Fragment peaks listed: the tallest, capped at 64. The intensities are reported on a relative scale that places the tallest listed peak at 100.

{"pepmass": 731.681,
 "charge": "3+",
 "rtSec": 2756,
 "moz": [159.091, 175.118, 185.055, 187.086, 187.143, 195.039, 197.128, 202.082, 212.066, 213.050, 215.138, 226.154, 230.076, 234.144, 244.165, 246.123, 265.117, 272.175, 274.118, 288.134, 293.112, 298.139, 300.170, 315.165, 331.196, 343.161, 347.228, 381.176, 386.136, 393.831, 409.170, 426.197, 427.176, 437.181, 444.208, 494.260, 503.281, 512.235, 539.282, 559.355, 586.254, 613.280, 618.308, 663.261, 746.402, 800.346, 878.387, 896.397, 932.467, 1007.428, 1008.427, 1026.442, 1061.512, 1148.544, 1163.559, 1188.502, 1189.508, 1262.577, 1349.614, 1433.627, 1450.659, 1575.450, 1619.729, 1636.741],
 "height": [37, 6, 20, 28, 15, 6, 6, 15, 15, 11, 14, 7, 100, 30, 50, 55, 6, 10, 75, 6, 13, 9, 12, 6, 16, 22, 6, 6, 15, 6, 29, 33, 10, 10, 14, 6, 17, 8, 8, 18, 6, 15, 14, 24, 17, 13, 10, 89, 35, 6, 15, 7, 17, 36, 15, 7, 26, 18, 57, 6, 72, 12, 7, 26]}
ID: DNLTLWTSNSEGEKDTASPK
Confidence in the match: very high
Intensity explained: 61%
Backbone bonds with an ion: 16 of 19
From protein: 14-3-3 epsilon 2 (Q95W36)
Location: 226-245
Taxon: Schistosoma mansoni
Observed mass: 2192.021 Da
Stretches of unproven order: D1-N2, G12-E13, P19-K20
Fragment matches: 230.076 [b2]; 896.397 [b16^2+]; 1450.659 [y14]; 1349.614 [y13]; 244.165 [y2]; 159.091 [imm W]; 1148.544 [y11]; 932.467 [y9]; 426.197 [b4-H2O]; 1636.741 [y15]; 343.161 [b3]; 1262.577 [y12]; 746.402 [y7]; 1061.512 [y10]; 503.281 [y5]; 331.196 [y3]; 212.066 [b2-H2O]; 187.143 [int. LT-CO]; 202.082 [a2]; 618.308 [y6]; 444.208 [b4]; 215.138 [int. LT]; 300.170 [int. LW]; 213.050 [b2-NH3]; 272.175 [int. LW-CO]; 539.282 [b5-H2O]; 226.154 [y2-H2O]; 288.134 [int. WT]; 315.165 [a3]; 197.128 [int. LT-H2O]; 1433.627 [y14-NH3]
Likely interfering peptide: SWYEPGETYDSK/2 at m/z 731.31, with 234.144 [y2]; 274.118 [b2]; 437.181 [b3]; 512.235 [y4]; 613.280 [y5]; 1188.502 [y10]

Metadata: The material is from Schistosoma mansoni. Recorded for this sample: material: esophageal fragment of adult worm; time: adult, 45 days after mouse infection. Proteins were digested with trypsin. Source instrument: Q Exactive HF.